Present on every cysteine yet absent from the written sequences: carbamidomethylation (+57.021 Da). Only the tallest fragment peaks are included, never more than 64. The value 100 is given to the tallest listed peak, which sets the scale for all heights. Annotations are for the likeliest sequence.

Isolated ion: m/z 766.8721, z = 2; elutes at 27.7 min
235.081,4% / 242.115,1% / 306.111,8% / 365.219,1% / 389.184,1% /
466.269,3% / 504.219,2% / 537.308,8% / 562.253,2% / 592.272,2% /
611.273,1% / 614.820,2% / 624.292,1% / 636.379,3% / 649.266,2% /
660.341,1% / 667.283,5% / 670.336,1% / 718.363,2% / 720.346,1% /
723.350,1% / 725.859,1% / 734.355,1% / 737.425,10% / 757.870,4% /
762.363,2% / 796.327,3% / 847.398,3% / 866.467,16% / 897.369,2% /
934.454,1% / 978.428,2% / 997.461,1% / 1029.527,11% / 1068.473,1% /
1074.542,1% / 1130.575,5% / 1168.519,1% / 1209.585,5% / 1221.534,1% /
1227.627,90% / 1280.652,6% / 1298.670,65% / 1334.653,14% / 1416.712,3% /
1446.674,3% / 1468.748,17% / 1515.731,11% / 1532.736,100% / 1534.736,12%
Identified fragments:
242.115,b3-CH4SO
306.111,b3
365.219,y3
466.269,y4
504.219,b5
537.308,y5
636.379,y6
649.266,b6-H2O
667.283,b6
723.350,y13 2+
737.425,y7
757.870,parent-H2O 2+
796.327,b7
866.467,y8
897.369,b8
978.428,b9-H2O
1029.527,y9
1130.575,y10
1168.519,b11
1221.534,b12-H2O
1227.627,y11
1280.652,y12-H2O
1298.670,y12
1532.736,parent
Rank 1: SM[Oxidation]APTYETVATAFK
Estimated confidence: 99%
Elemental formula: C68H105N15O23S | Calculated monoisotopic mass: 1531.7228 Da | Share of listed intensity explained: 79% | Observed mass: 1531.730 Da | Stretches of unproven order: A12-K14

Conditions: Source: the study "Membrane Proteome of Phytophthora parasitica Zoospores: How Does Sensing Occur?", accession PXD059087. Organism: Phytophthora nicotianae. Sample conditions: material: zoospore flagella membrane fraction; time: zoospore stage; medium: V8 liquid medium, then 2% water agar for 7 days, zoospores released in water; extract: membrane-enriched (Mem-PER), SDS-PAGE gel band in-gel tryptic digest. Peptides were generated by digestion with trypsin. Mass spectrometer: timsTOF Pro.